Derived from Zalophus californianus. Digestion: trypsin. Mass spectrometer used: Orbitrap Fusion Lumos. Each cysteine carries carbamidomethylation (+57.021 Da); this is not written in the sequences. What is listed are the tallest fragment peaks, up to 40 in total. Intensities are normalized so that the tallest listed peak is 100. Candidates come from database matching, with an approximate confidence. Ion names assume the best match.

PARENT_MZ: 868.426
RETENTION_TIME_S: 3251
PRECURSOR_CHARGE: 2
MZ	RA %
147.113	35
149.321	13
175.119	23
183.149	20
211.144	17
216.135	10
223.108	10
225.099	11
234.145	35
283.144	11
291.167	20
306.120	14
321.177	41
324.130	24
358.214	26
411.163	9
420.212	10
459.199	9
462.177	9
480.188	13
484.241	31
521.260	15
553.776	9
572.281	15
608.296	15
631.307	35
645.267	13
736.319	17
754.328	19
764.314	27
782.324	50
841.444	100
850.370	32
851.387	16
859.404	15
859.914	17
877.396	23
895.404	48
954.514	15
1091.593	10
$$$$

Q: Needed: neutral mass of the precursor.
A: Taking the proton mass 1.00728 off the m/z and then multiplying by 2 gives 1734.837 Da.

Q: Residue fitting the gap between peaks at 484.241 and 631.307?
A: Observed difference: 147.066. Matching residue: phenylalanine (F). Residue mass: 147.068.

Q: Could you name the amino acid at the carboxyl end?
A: K (lysine).

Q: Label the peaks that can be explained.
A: 147.113 [y1] | 234.145 [y2] | 321.177 [y3] | 484.241 [y4] | 631.307 [y5] | 841.444 [y7] | 1091.593 [y9] | 324.130 [b3] | 411.163 [b4] | 645.267 [b6] | 782.324 [b7] | 895.404 [b8] | 216.135 [y2-H2O] | 306.120 [b3-H2O] | 480.188 [b5-H2O] | 764.314 [b7-H2O] | 877.396 [b8-H2O] | 754.328 [a7] | 859.914 [parent-NH3++] | 183.149 [IP-CO internal] | 211.144 [IP internal] | 225.099 [HS internal] | 358.214 [PIF internal] | 459.199 [HSSF internal]

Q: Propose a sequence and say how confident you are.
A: EGHSSFHIPIFYSSK, confident, 99%

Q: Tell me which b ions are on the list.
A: b3, b4, b6, b7 and b8.